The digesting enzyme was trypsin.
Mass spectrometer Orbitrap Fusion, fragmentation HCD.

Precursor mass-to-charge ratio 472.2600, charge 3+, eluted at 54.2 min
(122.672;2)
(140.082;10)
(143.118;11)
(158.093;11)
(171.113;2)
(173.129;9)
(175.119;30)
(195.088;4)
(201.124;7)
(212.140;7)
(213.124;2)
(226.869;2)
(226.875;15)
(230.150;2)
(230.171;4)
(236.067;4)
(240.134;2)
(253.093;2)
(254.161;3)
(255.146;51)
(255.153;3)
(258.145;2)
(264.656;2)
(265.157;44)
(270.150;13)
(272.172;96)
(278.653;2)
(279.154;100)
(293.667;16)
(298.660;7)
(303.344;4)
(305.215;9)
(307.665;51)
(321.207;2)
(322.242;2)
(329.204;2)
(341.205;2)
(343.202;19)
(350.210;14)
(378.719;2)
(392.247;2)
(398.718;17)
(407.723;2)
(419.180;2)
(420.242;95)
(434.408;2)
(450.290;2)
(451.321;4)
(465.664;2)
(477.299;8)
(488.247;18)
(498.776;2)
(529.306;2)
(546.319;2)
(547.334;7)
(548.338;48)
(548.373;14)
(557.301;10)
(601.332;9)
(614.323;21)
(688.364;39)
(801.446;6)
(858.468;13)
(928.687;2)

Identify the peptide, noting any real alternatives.
(tmtpro)-DHGISLSEPR (confident, 99%)

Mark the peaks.
m/z 175.119: y1
m/z 272.172: y2
m/z 488.247: y4
m/z 601.332: y5
m/z 688.364: y6
m/z 801.446: y7
m/z 858.468: y8
m/z 420.242: b1
m/z 557.301: b2
m/z 279.154: b2++
m/z 614.323: b3
m/z 307.665: b3++
m/z 407.723: b5++
m/z 158.093: y1-NH3
m/z 254.161: y2-H2O
m/z 255.146: y2-NH3
m/z 270.150: b2-H2O++
m/z 298.660: b3-H2O++
m/z 398.718: b5-H2O++
m/z 498.776: b7-H2O++
m/z 392.247: a1
m/z 529.306: a2
m/z 143.118: internal GI-CO
m/z 171.113: internal GI
m/z 173.129: internal IS-CO
m/z 195.088: internal HG
m/z 201.124: internal IS
m/z 240.134: internal GIS-H2O
m/z 258.145: internal GIS
m/z 305.215: intact tag

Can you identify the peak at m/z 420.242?
The peak at m/z 420.242 comes from b1, that is, the first residue (D), charge 1+.